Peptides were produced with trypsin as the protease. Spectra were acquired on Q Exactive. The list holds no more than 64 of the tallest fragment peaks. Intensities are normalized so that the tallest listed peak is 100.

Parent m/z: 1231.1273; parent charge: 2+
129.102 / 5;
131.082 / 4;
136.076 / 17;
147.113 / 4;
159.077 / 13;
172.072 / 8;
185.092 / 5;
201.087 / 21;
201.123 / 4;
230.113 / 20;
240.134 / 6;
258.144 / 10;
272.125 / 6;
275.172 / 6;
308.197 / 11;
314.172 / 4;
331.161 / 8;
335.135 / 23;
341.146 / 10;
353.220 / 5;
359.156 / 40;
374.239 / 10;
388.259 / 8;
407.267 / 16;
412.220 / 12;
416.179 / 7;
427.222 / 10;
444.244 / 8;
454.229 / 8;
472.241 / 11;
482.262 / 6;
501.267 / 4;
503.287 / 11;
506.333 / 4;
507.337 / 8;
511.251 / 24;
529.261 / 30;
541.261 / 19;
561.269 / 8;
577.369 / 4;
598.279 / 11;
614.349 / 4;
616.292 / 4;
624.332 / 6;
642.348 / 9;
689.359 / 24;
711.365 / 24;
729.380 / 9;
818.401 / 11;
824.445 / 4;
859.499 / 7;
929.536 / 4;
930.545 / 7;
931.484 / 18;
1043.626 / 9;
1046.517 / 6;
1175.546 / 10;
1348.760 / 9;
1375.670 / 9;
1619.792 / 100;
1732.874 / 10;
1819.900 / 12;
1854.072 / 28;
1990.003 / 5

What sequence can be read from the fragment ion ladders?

Precursor m/z = 1231.1273, charge = 2+, neutral mass = 2460.240 Da.

For the y series, read from the C-terminus and start from water plus a proton (19.018):
y1 147.113: +128.095 = K
y2 275.172: +128.059 = Q
y3 388.259: +113.087 = L/I
y4 503.287: +115.028 = D
y5 689.359: +186.072 = W
y6 818.401: +129.042 = E
y7 931.484: +113.083 = L/I
y8 1046.517: +115.033 = D
y9 1175.546: +129.029 = E
y11 1375.670: +200.124 = a gap that may be L/I + S, or T + V (this step gives no order)
y13 1619.792: +244.122 = a gap that may be F + P, or L/I + M (this step gives no order)
y14 1732.874: +113.082 = L/I
y15 1819.900: +87.026 = S
y17 1990.003: +170.103 = a gap that may be A + V, or G + L/I (this step gives no order)
MH+ minus the last y ion: 471.24 = a gap of unknown composition

The b ladder begins at 1.007 (a proton) and is read from the N-terminus:
b2 159.077: +158.070 = a gap that may be A + S, or G + T (this step gives no order)
b3 230.113: +71.036 = A
b4 359.156: +129.043 = E
b5 472.241: +113.085 = L/I
b6 529.261: +57.020 = G
b7 642.348: +113.087 = L/I
b8 729.380: +87.032 = S

These singly charged ions give only part of the sequence: {158.070}AELGLSL{244.122}{200.124}EDLEWDLQK. L is written for L/I.

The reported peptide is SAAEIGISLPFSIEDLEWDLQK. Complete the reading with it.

SA accounts for the 158.070 gap (calc. 158.069).
PF accounts for the 244.122 gap (calc. 244.121).
SI accounts for the 200.124 gap (calc. 200.116).
The peptide's calculated mass is 2460.242 Da.

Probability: 99%
Fragment matches:
1619.792	y13
359.156	b4
529.261	b6
511.251	b6-H2O
711.365	b8-H2O
689.359	y5
201.087	internal AE
230.113	b3
931.484	y7
159.077	b2
1819.900	y15
472.241	b5
818.401	y6
503.287	y4
1732.874	y14
258.144	y2-NH3
341.146	b4-H2O
1175.546	y9
642.348	b7
729.380	b8
1375.670	y11
388.259	y3
331.161	a4
444.244	a5
454.229	b5-H2O
272.125	internal AAE
624.332	b7-H2O
275.172	y2
1046.517	y8
1990.003	y17
129.102	y1-H2O
131.082	a2
147.113	y1
201.123	internal IS
314.172	internal AEI
824.445	b9-H2O
501.267	a6
614.349	a7